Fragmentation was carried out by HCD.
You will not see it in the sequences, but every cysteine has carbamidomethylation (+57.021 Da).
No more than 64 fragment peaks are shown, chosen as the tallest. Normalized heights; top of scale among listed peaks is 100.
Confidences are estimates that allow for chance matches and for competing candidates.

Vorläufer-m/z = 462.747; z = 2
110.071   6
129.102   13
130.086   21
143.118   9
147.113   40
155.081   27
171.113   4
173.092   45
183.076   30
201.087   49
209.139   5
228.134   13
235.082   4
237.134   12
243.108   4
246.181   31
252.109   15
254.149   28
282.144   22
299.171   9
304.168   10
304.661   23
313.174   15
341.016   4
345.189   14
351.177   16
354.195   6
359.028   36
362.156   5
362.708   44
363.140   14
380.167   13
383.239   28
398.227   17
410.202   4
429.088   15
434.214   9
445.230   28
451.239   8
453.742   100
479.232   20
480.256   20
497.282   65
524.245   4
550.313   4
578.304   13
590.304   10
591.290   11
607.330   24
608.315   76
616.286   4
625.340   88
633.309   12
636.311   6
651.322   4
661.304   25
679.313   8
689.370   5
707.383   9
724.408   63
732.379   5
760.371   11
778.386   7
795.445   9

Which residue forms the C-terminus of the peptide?
Residue: lysine (K).

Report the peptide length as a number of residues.
Number of residues: 8.

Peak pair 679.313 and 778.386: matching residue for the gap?
Taking the difference yields 99.073, in agreement with valine (V), residue mass 99.068.

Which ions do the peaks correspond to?
147.113 [y(1)] | 246.181 [y(2)] | 383.239 [y(3)] | 497.282 [y(4)] | 625.340 [y(5)] | 313.174 [y(5)^2+] | 724.408 [y(6)] | 362.708 [y(6)^2+] | 795.445 [y(7)] | 398.227 [y(7)^2+] | 201.087 [b(2)] | 679.313 [b(6)] | 778.386 [b(7)] | 129.102 [y(1)-18] | 130.086 [y(1)-17] | 480.256 [y(4)-17] | 608.315 [y(5)-17] | 304.661 [y(5)-17^2+] | 707.383 [y(6)-17] | 354.195 [y(6)-17^2+] | 183.076 [b(2)-18] | 282.144 [b(3)-18] | 410.202 [b(4)-18] | 524.245 [b(5)-18] | 661.304 [b(6)-18] | 760.371 [b(7)-18] | 173.092 [a(2)] | 651.322 [a(6)] | 453.742 [parent-18^2+] | 143.118 [internal AV-28] | 171.113 [internal AV] | 209.139 [internal HV-28] | 228.134 [internal VQ] | 237.134 [internal HV] | 243.108 [internal QN] | 252.109 [internal NH] | 299.171 [internal AVQ] | 351.177 [internal NHV] | 380.167 [internal QNH] | 479.232 [internal VQNH] | 110.071 [imm(H)]

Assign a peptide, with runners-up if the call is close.
EAVQNHVK, very strong, 99%

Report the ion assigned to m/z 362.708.
The peak at m/z 362.708 belongs to y(6)^2+, i.e. the last 6 residues (VQNHVK), charge 2+.